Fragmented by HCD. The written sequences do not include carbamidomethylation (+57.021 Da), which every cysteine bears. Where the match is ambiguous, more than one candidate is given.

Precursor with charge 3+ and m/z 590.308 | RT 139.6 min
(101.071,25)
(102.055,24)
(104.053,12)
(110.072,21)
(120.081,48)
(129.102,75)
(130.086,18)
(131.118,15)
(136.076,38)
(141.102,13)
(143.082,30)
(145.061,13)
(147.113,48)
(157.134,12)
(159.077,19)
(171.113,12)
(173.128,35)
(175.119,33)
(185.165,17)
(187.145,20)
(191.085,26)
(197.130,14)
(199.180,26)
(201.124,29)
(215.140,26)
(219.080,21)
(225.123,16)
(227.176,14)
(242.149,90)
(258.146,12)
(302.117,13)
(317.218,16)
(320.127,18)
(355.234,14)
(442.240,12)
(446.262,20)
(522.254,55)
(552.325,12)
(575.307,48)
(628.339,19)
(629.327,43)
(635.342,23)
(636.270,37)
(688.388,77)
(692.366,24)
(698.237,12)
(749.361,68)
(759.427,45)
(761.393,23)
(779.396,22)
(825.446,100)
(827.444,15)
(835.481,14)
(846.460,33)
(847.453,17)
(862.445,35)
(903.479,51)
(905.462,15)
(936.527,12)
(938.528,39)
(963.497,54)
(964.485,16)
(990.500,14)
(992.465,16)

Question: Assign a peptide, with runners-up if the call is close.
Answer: PPPTELGSSGSALEEGIK
Match probability: 90%

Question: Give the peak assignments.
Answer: 102.055 imm(E) | 129.102 y1-H2O | 130.086 y1-NH3 | 147.113 y1 | 258.146 int. LGS | 317.218 y3 | 446.262 y4 | 522.254 b5 | 575.307 y5 | 635.342 b6 | 688.388 y6 | 692.366 b7 | 759.427 y7 | 779.396 b8 | 846.460 y8 | 903.479 y9 | 992.465 b11-H2O